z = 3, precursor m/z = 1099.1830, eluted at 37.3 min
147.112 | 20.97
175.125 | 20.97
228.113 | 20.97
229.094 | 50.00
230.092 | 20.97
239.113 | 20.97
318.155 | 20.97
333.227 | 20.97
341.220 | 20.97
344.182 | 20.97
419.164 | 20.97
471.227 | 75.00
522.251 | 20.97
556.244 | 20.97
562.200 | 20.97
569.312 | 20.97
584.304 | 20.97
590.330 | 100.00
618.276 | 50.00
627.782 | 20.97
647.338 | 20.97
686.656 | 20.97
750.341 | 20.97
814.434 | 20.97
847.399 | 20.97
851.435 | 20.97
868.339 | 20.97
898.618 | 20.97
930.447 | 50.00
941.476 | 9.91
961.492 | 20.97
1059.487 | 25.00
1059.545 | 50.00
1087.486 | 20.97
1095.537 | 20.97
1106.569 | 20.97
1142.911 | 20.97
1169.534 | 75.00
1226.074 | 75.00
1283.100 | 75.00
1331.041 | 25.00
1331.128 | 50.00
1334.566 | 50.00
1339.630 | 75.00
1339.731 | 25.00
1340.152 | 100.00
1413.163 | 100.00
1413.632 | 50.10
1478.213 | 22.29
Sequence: NNLEFINIFTDDGLLNENC[Carbamidomethyl]GPEWEGTKR
Match confidence: 90%
PTMs: carbamidomethylation on C19
Theoretical neutral mass: 3294.5252 Da
Precursor mass error: +0.6 ppm
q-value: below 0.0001
Neutral mass: 3294.527 Da
Residues the ladder does not order: L3-E4, F9-D12, G13-C19, G20-W23, E24-R28
Labelled peaks:
m/z 590.330: y5
m/z 1059.545: y9
m/z 930.447: y16²⁺
m/z 1169.534: y20²⁺
m/z 1226.074: y21²⁺
m/z 1283.100: y22²⁺
m/z 1339.630: y23²⁺
m/z 1413.163: y24²⁺
m/z 229.094: b2
m/z 471.227: b4
m/z 1087.486: y19-NH3²⁺
m/z 1331.128: y23-NH3²⁺
m/z 941.476: b8-NH3
m/z 341.220: internal INI

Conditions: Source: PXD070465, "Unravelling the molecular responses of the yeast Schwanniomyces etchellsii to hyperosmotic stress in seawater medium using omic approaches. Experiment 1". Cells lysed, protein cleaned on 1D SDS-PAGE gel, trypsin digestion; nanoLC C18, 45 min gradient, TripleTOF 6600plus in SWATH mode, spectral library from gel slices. Conditions of this sample: organism: Schwanniomyces etchellsii; strain: CECT 11406; material: yeast cells. Proteins were subjected to digestion with trypsin. These spectra were measured on TripleTOF 6600+.